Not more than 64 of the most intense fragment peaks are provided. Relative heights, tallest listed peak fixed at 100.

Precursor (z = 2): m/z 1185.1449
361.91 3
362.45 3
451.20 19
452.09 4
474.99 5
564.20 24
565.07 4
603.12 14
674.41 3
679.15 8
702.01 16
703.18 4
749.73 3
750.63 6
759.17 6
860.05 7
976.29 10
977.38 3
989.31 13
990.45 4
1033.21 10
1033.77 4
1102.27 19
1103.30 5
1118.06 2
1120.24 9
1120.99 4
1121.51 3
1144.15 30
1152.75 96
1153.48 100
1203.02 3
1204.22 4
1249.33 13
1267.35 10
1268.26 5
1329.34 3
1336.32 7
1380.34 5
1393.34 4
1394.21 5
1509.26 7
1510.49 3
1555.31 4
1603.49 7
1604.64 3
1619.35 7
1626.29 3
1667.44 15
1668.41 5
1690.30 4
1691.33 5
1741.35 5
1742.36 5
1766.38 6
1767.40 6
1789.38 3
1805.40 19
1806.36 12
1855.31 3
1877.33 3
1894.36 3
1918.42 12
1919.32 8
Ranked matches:
  (tmtpro)-GIQVGTEIM(ox)SGPEADIK(tmtpro) [near certain, 99%]
Monoisotopic mass: 2368.2805 Da | Intensity explained: 44% | Order not shown by the fragments: P12-E13
Fragment ions:
564.20  y(2)
1805.40  b(15)
1102.27  b(8)
451.20  y(1)
702.01  b(4)
1667.44  y(13)
603.12  b(3)
989.31  b(7)
1249.33  b(9)
1806.36  b(15) M+1
1267.35  y(9)
1033.21  y(7)
976.29  y(6)
1120.24  y(8)
679.15  y(3)
860.05  b(6)
1336.32  b(10)
1619.35  b(13)
759.17  b(5)
1380.34  y(10)
1668.41  y(13) M+1
474.99  b(2)
1268.26  y(9) M+1
565.07  y(2) M+1
452.09  y(1) M+1
703.18  b(4) M+1
1393.34  b(11)
990.45  b(7) M+1
977.38  y(6) M+1
361.91  b(1)

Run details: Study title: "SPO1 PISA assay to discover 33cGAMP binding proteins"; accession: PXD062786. Species sampled: Bacillus phage SPO1. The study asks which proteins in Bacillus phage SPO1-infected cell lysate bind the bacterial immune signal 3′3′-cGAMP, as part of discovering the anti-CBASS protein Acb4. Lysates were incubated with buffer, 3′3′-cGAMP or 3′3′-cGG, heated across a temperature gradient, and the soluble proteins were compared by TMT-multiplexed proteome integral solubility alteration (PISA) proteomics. The sample: material: phage-infected cell lysate; extract: soluble protein after heat treatment (PISA); multiplexed conditions: buffer control, 3′3′-cGAMP 200 µM, 3′3′-cGG 200 µM; heat gradient 48–58 °C. Protease used: trypsin. The fragmentation method was CID, and the measurements were made on Orbitrap Eclipse. Fragment tolerance: 0.5 m/z.